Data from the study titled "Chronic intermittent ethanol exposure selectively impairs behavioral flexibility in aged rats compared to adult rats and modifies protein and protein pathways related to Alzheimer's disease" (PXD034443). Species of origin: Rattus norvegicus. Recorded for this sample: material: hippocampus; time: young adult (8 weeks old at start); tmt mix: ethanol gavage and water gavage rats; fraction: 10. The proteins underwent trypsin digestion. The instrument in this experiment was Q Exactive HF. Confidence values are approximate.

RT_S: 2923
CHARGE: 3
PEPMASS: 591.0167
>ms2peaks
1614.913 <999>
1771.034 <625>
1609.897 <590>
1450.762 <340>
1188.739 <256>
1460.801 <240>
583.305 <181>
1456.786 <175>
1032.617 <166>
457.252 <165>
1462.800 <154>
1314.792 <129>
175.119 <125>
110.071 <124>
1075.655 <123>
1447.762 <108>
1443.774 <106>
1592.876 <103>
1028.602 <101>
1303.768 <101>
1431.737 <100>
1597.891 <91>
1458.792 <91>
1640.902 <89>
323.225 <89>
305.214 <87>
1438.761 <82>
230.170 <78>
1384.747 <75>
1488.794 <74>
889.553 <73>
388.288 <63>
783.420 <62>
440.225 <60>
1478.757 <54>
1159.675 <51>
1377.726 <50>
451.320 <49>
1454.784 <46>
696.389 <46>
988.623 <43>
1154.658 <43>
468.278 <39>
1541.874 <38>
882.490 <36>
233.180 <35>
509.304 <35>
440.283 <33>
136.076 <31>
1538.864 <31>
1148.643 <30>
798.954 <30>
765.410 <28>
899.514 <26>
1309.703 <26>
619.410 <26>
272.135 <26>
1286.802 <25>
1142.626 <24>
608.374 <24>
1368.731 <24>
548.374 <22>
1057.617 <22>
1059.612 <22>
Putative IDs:
* (+304.21)-YDISVK(+304.21)PANR (very strong)
Monoisotopic mass: 1770.0285 Da | Bond coverage: 7 of 9 | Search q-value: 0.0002 | Source protein: G-protein coupled receptor 22 (Gpr22, D4A3U0) | Position in protein: 141-150 | Order not fixed by the main ion series: P7-N9
Peaks accounted for: 1771.034: p | 1188.739: y8 | 583.305: b2 | 457.252: y4 | 1314.792: b6 | 175.119: y1 | 1075.655: y7 | 1303.768: y9 | 305.214: tag ion | 889.553: y5 | 783.420: b4 | 440.225: y4-17 | 696.389: b3 | 988.623: y6 | 468.278: b1 | 882.490: b5 | 440.283: a1 | 136.076: immonium Y | 765.410: b4-18 | 619.410: internal-SVK(+304.21) | 272.135: y2-17 | 1286.802: a6